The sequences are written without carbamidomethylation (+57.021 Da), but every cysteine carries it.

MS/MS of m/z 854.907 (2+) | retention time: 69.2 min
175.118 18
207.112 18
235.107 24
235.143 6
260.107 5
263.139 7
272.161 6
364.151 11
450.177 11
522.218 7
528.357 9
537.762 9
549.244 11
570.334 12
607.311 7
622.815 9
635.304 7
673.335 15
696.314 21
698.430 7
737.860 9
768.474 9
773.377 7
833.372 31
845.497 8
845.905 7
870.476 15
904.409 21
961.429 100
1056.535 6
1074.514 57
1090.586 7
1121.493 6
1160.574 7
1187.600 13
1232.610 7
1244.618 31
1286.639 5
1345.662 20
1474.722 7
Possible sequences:
  YAETGLLGAHFVCDR: confident, 99%
Mods: only the fixed ones; Formula: C75H113N21O23S; Intensity explained: 83%; Source protein: Cytochrome b-c1 complex subunit 1, mitochondrial (UQCRC1, P31930); Position in protein: 348-362; Organism: Homo sapiens; Termini: one end was not made by the enzyme; Stretches of unproven order: C13-D14
Interpreted peaks: 175.118 [y1] | 207.112 [a2] | 235.107 [b2] | 260.107 [VC internal] | 272.161 [TGL internal] | 364.151 [b3] | 450.177 [y3] | 522.218 [b5] | 537.762 [y9^2] | 549.244 [y4] | 607.311 [a6] | 622.815 [y11^2] | 635.304 [b6] | 673.335 [y12^2] | 696.314 [y5] | 737.860 [y13^2] | 773.377 [y14^2] | 833.372 [y6] | 845.905 [parent-H2O^2] | 904.409 [y7] | 961.429 [y8] | 1074.514 [y9] | 1160.574 [b11] | 1187.600 [y10] | 1244.618 [y11] | 1345.662 [y12] | 1474.722 [y13]

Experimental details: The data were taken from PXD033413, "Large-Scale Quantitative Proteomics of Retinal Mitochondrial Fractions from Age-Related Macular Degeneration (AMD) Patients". The specimen is from Homo sapiens. Experimental condition: material: retinal pigment epithelium, organelle-enriched fraction; clinical group: early AMD (Minnesota Grading System stage 2). The sample was digested using trypsin. The instrument used was Orbitrap Fusion Lumos.